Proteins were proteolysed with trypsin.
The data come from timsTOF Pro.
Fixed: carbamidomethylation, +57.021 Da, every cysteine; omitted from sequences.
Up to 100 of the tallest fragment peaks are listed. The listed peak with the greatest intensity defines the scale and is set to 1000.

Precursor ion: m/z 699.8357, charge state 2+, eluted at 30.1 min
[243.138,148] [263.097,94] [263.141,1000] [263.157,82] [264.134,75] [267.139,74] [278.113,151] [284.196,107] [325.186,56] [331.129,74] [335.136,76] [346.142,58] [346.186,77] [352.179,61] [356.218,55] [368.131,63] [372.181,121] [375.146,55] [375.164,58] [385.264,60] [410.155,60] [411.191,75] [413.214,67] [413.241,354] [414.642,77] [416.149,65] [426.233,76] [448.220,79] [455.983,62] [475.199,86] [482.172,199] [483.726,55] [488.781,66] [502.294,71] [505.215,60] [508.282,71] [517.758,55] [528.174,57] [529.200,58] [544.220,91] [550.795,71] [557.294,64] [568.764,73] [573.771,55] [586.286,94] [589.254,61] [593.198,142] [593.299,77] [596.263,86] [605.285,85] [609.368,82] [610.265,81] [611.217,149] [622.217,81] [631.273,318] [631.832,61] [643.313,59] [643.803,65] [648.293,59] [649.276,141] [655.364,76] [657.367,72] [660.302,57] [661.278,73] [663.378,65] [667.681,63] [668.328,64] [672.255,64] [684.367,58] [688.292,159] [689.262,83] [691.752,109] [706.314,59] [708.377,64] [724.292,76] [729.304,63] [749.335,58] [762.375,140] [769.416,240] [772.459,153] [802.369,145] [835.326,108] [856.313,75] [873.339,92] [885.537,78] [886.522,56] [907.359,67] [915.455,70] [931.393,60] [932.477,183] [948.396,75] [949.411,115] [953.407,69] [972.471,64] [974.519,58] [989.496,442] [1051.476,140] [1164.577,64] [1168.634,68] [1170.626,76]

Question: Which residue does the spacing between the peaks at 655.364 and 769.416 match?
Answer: The difference is 114.052, which corresponds to asparagine (N), residue mass 114.043.

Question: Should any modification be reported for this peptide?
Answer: Yes, it is modified: oxidation on M10.

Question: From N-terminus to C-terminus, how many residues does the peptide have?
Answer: 12 residues.

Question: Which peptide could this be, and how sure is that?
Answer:
1. AVIELENYGM[+15.9949]PF | very strong

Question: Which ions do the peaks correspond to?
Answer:
263.141,y2
989.496,b9
413.241,b4
769.416,b7
482.172,internal NYGM[+15.9949]
932.477,b8
1051.476,y9-CH4SO
284.196,b3
873.339,y7
335.136,internal NYG
655.364,b6
856.313,y7-NH3
915.455,b8-NH3
972.471,b9-NH3
368.131,internal YGM[+15.9949]
356.218,internal IEL

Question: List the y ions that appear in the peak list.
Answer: y2 and y7.

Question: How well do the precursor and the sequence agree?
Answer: The deviation from the calculated m/z of 699.8341 is +2.2 ppm.

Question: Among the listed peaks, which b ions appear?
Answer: b3, b4, b6, b7, b8 and b9.

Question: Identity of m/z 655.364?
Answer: The ion b6 gives the peak at m/z 655.364; it corresponds to the first 6 residues (AVIELE), charge 1+.